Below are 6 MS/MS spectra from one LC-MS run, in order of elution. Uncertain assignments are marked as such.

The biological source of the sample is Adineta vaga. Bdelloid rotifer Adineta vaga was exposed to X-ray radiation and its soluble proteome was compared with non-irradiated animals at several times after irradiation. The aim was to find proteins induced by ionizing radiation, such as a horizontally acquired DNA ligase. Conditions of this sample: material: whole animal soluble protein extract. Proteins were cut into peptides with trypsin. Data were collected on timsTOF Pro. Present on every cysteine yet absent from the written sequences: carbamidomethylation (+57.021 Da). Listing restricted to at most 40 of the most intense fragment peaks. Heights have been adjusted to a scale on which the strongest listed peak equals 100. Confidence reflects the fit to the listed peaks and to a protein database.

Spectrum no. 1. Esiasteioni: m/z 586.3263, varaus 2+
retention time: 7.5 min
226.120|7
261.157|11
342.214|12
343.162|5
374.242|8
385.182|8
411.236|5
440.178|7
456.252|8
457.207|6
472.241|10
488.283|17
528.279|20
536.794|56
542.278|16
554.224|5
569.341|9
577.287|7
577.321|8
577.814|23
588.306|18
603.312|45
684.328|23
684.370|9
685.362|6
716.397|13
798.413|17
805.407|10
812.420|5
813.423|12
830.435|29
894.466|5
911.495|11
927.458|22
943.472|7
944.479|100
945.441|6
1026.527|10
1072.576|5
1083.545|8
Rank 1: IKNNVDNLNK (0.65); else something unlisted (0.35)
Interpreted peaks: 261.157 y2, 374.242 y3, 488.283 y4, 603.312 y5, 569.341 b5, 684.370 b6, 798.413 b7, 911.495 b8, 456.252 b8++, 894.466 b8-NH3, 577.321 prec-H2O++, 577.814 prec-NH3++, 343.162 DNL internal, 457.207 DNLN internal

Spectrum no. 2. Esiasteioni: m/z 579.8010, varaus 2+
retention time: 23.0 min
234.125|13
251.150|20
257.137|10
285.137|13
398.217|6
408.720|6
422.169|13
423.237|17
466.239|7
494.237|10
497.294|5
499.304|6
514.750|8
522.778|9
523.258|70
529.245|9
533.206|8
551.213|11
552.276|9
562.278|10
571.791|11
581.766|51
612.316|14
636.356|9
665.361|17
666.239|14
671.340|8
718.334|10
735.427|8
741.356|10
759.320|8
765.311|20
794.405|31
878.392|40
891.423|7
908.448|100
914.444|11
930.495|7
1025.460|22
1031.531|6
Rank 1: LHNEIETFR (0.99)
Interpreted peaks: 423.237 y3, 552.276 y4, 665.361 y5, 794.405 y6, 908.448 y7, 523.258 y8++, 251.150 b2, 494.237 b4, 891.423 y7-NH3, 514.750 y8-NH3++, 466.239 a4

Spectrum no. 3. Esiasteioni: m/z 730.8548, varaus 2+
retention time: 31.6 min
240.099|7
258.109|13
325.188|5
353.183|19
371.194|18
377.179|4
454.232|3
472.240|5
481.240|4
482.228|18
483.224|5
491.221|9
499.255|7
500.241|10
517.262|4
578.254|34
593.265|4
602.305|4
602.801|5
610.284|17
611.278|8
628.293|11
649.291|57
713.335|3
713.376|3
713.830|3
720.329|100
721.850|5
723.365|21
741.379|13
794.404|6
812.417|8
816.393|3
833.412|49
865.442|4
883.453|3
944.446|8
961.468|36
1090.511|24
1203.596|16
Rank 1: QEEIQIADDMLR (0.55); else QEEIQAIDDMLR (0.15); else QEIEQAIDDMLR (0.05); else something unlisted (0.25)
These differ by one swap of neighbours.
Interpreted peaks (first sequence): 649.291 y5, 720.329 y6, 833.412 y7, 961.468 y8, 481.240 y8++, 1203.596 y10, 602.305 y10++, 258.109 b2, 500.241 b4, 628.293 b5, 741.379 b6, 812.417 b7, 816.393 y7-NH3, 944.446 y8-NH3, 472.240 y8-H2O++, 240.099 b2-H2O, 482.228 b4-H2O, 610.284 b5-H2O, 611.278 b5-NH3, 723.365 b6-H2O, 794.404 b7-H2O, 713.376 a6, 721.850 prec-H2O++, 353.183 EIQ-H2O internal, 371.194 EIQ internal, 602.801 y10++ iso1

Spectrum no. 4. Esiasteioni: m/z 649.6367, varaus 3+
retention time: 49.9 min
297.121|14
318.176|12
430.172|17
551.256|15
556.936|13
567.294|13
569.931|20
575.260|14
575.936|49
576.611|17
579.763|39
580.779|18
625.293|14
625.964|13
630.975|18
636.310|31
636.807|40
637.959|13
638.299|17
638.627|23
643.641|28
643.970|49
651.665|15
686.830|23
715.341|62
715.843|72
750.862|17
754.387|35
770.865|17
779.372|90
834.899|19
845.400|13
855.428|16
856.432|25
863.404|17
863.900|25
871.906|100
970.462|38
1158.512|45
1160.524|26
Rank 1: unassigned

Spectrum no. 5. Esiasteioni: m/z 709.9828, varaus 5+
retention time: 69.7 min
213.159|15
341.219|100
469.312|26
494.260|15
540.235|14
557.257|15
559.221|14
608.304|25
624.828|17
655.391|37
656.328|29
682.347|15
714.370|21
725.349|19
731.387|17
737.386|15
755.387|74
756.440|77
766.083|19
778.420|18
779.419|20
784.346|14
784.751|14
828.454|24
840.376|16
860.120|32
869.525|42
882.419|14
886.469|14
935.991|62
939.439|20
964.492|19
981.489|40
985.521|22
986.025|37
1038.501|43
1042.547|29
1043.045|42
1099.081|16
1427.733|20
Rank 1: no reliable match

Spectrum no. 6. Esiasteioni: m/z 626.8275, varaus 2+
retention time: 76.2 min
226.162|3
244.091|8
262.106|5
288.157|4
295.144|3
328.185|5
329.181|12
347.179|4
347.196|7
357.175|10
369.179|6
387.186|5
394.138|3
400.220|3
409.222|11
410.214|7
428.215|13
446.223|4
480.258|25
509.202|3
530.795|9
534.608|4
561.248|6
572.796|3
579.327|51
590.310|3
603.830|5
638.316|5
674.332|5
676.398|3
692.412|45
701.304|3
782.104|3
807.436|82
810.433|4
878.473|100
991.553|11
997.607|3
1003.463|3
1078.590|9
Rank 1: unknown